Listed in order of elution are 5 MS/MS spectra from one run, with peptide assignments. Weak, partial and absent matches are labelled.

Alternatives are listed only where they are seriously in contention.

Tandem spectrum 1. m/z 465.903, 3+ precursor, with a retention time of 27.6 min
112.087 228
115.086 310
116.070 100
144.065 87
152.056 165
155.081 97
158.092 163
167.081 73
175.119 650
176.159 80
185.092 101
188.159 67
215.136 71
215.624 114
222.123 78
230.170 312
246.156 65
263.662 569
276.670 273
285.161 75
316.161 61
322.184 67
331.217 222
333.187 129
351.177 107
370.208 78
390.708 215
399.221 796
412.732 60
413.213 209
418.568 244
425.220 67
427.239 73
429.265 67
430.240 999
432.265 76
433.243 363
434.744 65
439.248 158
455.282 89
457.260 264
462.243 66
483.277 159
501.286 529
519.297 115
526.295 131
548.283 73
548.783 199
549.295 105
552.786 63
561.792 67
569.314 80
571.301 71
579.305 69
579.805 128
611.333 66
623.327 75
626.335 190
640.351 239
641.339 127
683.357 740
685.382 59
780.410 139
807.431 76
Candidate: [TMT6plex]-TTS[Phospho]PGGRPSAR - 0.98
Matched peaks:
112.087 228 [immonium R-NH3]
115.086 310 [unassigned]
116.070 100 [unassigned]
144.065 87 [unassigned]
152.056 165 [unassigned]
155.081 97 [int. PG]
158.092 163 [y1-NH3]
167.081 73 [int. PS-H2O]
175.119 650 [y1]
176.159 80 [unassigned]
185.092 101 [int. PS]
188.159 67 [unassigned]
215.136 71 [unassigned]
215.624 114 [y4^2]
222.123 78 [unassigned]
230.170 312 [tag ion]
246.156 65 [y2]
263.662 569 [unassigned]
276.670 273 [unassigned]
285.161 75 [y5-NH3^2]
316.161 61 [y3-NH3]
322.184 67 [y6^2]
331.217 222 [b1]
333.187 129 [y3]
351.177 107 [unassigned]
370.208 78 [unassigned]
390.708 215 [y8-NH3^2]
399.221 796 [y8^2]
412.732 60 [unassigned]
413.213 209 [y4-NH3]
418.568 244 [unassigned]
425.220 67 [unassigned]
427.239 73 [unassigned]
429.265 67 [unassigned]
430.240 999 [y4]
432.265 76 [b2]
433.243 363 [precursor-H3PO4^3]
434.744 65 [b7-H3PO4^2]
439.248 158 [unassigned]
455.282 89 [unassigned]
457.260 264 [unassigned]
462.243 66 [unassigned]
483.277 159 [unassigned]
501.286 529 [b3-H3PO4]
519.297 115 [unassigned]
526.295 131 [unassigned]
548.283 73 [unassigned]
548.783 199 [unassigned]
549.295 105 [unassigned]
552.786 63 [unassigned]
561.792 67 [unassigned]
569.314 80 [y5-NH3]
571.301 71 [unassigned]
579.305 69 [unassigned]
579.805 128 [unassigned]
611.333 66 [unassigned]
623.327 75 [unassigned]
626.335 190 [y6-NH3]
640.351 239 [unassigned]
641.339 127 [unassigned]
683.357 740 [y7-NH3]
685.382 59 [unassigned]
780.410 139 [y8-NH3]
807.431 76 [unassigned]

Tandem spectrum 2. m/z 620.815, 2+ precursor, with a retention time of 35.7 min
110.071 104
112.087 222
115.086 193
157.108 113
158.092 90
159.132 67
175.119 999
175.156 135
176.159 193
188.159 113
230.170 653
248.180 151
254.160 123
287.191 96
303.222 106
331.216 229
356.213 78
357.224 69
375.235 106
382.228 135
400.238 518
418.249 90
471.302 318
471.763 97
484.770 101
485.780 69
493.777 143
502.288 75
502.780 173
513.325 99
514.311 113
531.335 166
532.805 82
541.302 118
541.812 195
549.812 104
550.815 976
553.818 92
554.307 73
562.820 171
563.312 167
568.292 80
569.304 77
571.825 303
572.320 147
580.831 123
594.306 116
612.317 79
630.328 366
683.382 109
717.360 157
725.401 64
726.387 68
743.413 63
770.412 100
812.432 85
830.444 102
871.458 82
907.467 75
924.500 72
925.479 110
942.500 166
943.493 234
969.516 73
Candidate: [TMT6plex]-TS[Phospho]PDSLRR - 0.75; [TMT6plex]-T[Phospho]SPDSLRR - 0.15; [TMT6plex]-TSPDS[Phospho]LRR - 0.05
Matched peaks for the leading candidate:
110.071 104 [unassigned]
112.087 222 [immonium R-NH3]
115.086 193 [unassigned]
157.108 113 [y1-H2O]
158.092 90 [y1-NH3]
159.132 67 [unassigned]
175.119 999 [y1]
175.156 135 [unassigned]
176.159 193 [unassigned]
188.159 113 [unassigned]
230.170 653 [tag ion]
248.180 151 [unassigned]
254.160 123 [unassigned]
287.191 96 [unassigned]
303.222 106 [a1]
331.216 229 [b1]
356.213 78 [unassigned]
357.224 69 [int. SLR]
375.235 106 [unassigned]
382.228 135 [unassigned]
400.238 518 [b2-H3PO4]
418.249 90 [unassigned]
471.302 318 [unassigned]
471.763 97 [unassigned]
484.770 101 [b7-H3PO4^2]
485.780 69 [unassigned]
493.777 143 [unassigned]
502.288 75 [unassigned]
502.780 173 [unassigned]
513.325 99 [y4-H2O]
514.311 113 [y4-NH3]
531.335 166 [y4]
532.805 82 [unassigned]
541.302 118 [unassigned]
541.812 195 [unassigned]
549.812 104 [unassigned]
550.815 976 [unassigned]
553.818 92 [unassigned]
554.307 73 [unassigned]
562.820 171 [unassigned]
563.312 167 [unassigned]
568.292 80 [unassigned]
569.304 77 [int. PDSLR]
571.825 303 [precursor-H3PO4^2]
572.320 147 [unassigned]
580.831 123 [unassigned]
594.306 116 [unassigned]
612.317 79 [b4-H3PO4]
630.328 366 [unassigned]
683.382 109 [unassigned]
717.360 157 [unassigned]
725.401 64 [y6-H2O]
726.387 68 [y6-NH3]
743.413 63 [y6]
770.412 100 [unassigned]
812.432 85 [b6-H3PO4]
830.444 102 [unassigned]
871.458 82 [unassigned]
907.467 75 [unassigned]
924.500 72 [unassigned]
925.479 110 [unassigned]
942.500 166 [unassigned]
943.493 234 [unassigned]
969.516 73 [unassigned]

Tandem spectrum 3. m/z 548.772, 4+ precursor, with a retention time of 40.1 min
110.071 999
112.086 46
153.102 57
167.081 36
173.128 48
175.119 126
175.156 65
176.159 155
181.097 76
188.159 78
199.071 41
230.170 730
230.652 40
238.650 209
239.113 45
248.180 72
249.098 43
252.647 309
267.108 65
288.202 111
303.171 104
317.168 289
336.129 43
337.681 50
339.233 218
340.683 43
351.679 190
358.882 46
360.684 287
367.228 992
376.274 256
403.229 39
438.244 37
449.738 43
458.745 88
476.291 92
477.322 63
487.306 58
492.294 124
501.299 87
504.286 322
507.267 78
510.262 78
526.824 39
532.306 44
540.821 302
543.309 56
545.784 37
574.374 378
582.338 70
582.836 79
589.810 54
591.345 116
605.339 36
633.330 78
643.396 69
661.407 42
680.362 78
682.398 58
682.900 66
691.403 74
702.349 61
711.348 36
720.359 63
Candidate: [TMT6plex]-HHESIT[Phospho]PPSRS[Phospho]PTK[TMT6plex] - 0.50; [TMT6plex]-HHESIT[Phospho]PPS[Phospho]RSPTK[TMT6plex] - 0.30; [TMT6plex]-HHES[Phospho]ITPPSRS[Phospho]PTK[TMT6plex] - 0.10; [TMT6plex]-HHES[Phospho]ITPPS[Phospho]RSPTK[TMT6plex] - 0.05
Matched peaks for the leading candidate:
110.071 999 [immonium H]
112.086 46 [immonium R-NH3]
153.102 57 [unassigned]
167.081 36 [unassigned]
173.128 48 [unassigned]
175.119 126 [unassigned]
175.156 65 [unassigned]
176.159 155 [unassigned]
181.097 76 [unassigned]
188.159 78 [unassigned]
199.071 41 [unassigned]
230.170 730 [tag ion]
230.652 40 [y2-NH3^2]
238.650 209 [unassigned]
239.113 45 [int. HE-CO]
248.180 72 [unassigned]
249.098 43 [int. HE-H2O]
252.647 309 [b2^2]
267.108 65 [int. HE]
288.202 111 [unassigned]
303.171 104 [unassigned]
317.168 289 [b3^2]
336.129 43 [unassigned]
337.681 50 [unassigned]
339.233 218 [a1]
340.683 43 [unassigned]
351.679 190 [b4-H2O^2]
358.882 46 [unassigned]
360.684 287 [b4^2]
367.228 992 [b1]
376.274 256 [y1]
403.229 39 [unassigned]
438.244 37 [int. PPSR]
449.738 43 [unassigned]
458.745 88 [b6-H3PO4^2]
476.291 92 [a2]
477.322 63 [y2]
487.306 58 [unassigned]
492.294 124 [y7-H3PO4^2]
501.299 87 [unassigned]
504.286 322 [b2]
507.267 78 [b7-H3PO4^2]
510.262 78 [unassigned]
526.824 39 [unassigned]
532.306 44 [unassigned]
540.821 302 [y8-H3PO4^2]
543.309 56 [unassigned]
545.784 37 [unassigned]
574.374 378 [y3]
582.338 70 [unassigned]
582.836 79 [unassigned]
589.810 54 [y8^2]
591.345 116 [unassigned]
605.339 36 [a3]
633.330 78 [b3]
643.396 69 [y4-H3PO4]
661.407 42 [unassigned]
680.362 78 [unassigned]
682.398 58 [unassigned]
682.900 66 [unassigned]
691.403 74 [unassigned]
702.349 61 [b4-H2O]
711.348 36 [unassigned]
720.359 63 [b4]

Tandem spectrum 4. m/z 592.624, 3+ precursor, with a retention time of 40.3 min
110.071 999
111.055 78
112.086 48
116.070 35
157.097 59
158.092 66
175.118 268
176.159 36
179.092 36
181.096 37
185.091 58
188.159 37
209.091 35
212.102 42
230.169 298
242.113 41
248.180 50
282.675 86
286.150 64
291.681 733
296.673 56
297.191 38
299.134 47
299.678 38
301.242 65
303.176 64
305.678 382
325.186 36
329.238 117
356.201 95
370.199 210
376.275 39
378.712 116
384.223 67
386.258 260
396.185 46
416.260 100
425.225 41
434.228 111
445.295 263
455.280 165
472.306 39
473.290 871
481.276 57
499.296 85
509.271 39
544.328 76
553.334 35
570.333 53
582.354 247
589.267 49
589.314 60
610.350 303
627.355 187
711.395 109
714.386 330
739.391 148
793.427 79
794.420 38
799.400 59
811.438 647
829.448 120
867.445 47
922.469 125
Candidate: [TMT6plex]-VGSHEQPSGAT[Phospho]LQR - 0.99
Matched peaks:
110.071 999 [immonium H]
111.055 78 [unassigned]
112.086 48 [immonium R-NH3]
116.070 35 [unassigned]
157.097 59 [int. PS-CO]
158.092 66 [y1-NH3]
175.118 268 [y1]
176.159 36 [unassigned]
179.092 36 [unassigned]
181.096 37 [unassigned]
185.091 58 [int. PS]
188.159 37 [unassigned]
209.091 35 [unassigned]
212.102 42 [unassigned]
230.169 298 [tag ion]
242.113 41 [int. PSG]
248.180 50 [unassigned]
282.675 86 [unassigned]
286.150 64 [y2-NH3]
291.681 733 [unassigned]
296.673 56 [b4-H2O^2]
297.191 38 [unassigned]
299.134 47 [unassigned]
299.678 38 [unassigned]
301.242 65 [a1]
303.176 64 [y2]
305.678 382 [b4^2]
325.186 36 [unassigned]
329.238 117 [b1]
356.201 95 [unassigned]
370.199 210 [b5^2]
376.275 39 [unassigned]
378.712 116 [unassigned]
384.223 67 [unassigned]
386.258 260 [b2]
396.185 46 [unassigned]
416.260 100 [y3]
425.225 41 [b6-H2O^2]
434.228 111 [b6^2]
445.295 263 [a3]
455.280 165 [b3-H2O]
472.306 39 [unassigned]
473.290 871 [b3]
481.276 57 [unassigned]
499.296 85 [y4-H3PO4]
509.271 39 [unassigned]
544.328 76 [unassigned]
553.334 35 [unassigned]
570.333 53 [y5-H3PO4]
582.354 247 [a4]
589.267 49 [unassigned]
589.314 60 [unassigned]
610.350 303 [b4]
627.355 187 [y6-H3PO4]
711.395 109 [a5]
714.386 330 [y7-H3PO4]
739.391 148 [b5]
793.427 79 [unassigned]
794.420 38 [unassigned]
799.400 59 [unassigned]
811.438 647 [y8-H3PO4]
829.448 120 [unassigned]
867.445 47 [b6]
922.469 125 [unassigned]

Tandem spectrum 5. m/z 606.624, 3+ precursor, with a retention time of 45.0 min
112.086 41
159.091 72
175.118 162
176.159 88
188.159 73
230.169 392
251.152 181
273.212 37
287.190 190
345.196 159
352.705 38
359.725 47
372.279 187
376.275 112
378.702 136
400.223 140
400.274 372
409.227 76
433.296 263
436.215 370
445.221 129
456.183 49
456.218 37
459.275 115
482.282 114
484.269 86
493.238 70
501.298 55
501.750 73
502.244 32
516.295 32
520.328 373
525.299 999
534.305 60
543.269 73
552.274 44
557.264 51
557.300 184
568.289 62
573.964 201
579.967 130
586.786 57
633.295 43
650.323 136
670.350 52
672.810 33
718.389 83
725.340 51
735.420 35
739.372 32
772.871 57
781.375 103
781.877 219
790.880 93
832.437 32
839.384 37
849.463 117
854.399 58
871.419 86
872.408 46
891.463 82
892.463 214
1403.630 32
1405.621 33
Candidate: [TMT6plex]-DRWS[Phospho]DNQSSGK[TMT6plex] - 0.99
Matched peaks:
112.086 41 [immonium R-NH3]
159.091 72 [immonium W]
175.118 162 [unassigned]
176.159 88 [unassigned]
188.159 73 [unassigned]
230.169 392 [tag ion]
251.152 181 [b2^2]
273.212 37 [unassigned]
287.190 190 [unassigned]
345.196 159 [b1]
352.705 38 [unassigned]
359.725 47 [unassigned]
372.279 187 [unassigned]
376.275 112 [y1]
378.702 136 [b4-H3PO4^2]
400.223 140 [unassigned]
400.274 372 [unassigned]
409.227 76 [unassigned]
433.296 263 [y2]
436.215 370 [b5-H3PO4^2]
445.221 129 [unassigned]
456.183 49 [unassigned]
456.218 37 [unassigned]
459.275 115 [unassigned]
482.282 114 [unassigned]
484.269 86 [b2-NH3]
493.238 70 [b6-H3PO4^2]
501.298 55 [b2]
501.750 73 [unassigned]
502.244 32 [unassigned]
516.295 32 [unassigned]
520.328 373 [y3]
525.299 999 [unassigned]
534.305 60 [unassigned]
543.269 73 [unassigned]
552.274 44 [unassigned]
557.264 51 [b7-H3PO4^2]
557.300 184 [unassigned]
568.289 62 [unassigned]
573.964 201 [precursor-H3PO4^3]
579.967 130 [unassigned]
586.786 57 [unassigned]
633.295 43 [unassigned]
650.323 136 [unassigned]
670.350 52 [b3-NH3]
672.810 33 [b10-H3PO4^2]
718.389 83 [y5-NH3]
725.340 51 [unassigned]
735.420 35 [y5]
739.372 32 [unassigned]
772.871 57 [unassigned]
781.375 103 [unassigned]
781.877 219 [unassigned]
790.880 93 [unassigned]
832.437 32 [y6-NH3]
839.384 37 [unassigned]
849.463 117 [y6]
854.399 58 [unassigned]
871.419 86 [b5-H3PO4]
872.408 46 [unassigned]
891.463 82 [unassigned]
892.463 214 [unassigned]
1403.630 32 [unassigned]
1405.621 33 [unassigned]

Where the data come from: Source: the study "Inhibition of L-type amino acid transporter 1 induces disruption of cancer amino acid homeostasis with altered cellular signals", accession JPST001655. Biological source: Homo sapiens. Phosphoproteomics of three human biliary tract cancer cell lines treated briefly with the LAT1 inhibitor JPH203 versus untreated controls. Cells were treated for 15 or 30 minutes to find immediate phosphorylation signaling changes. Sample conditions: material: biliary tract cancer cells; strain: KKU-055; time: 30 min; extract: Fe(III)-IMAC phosphopeptide enrichment. Digestion enzyme: trypsin. Data acquired on Q Exactive.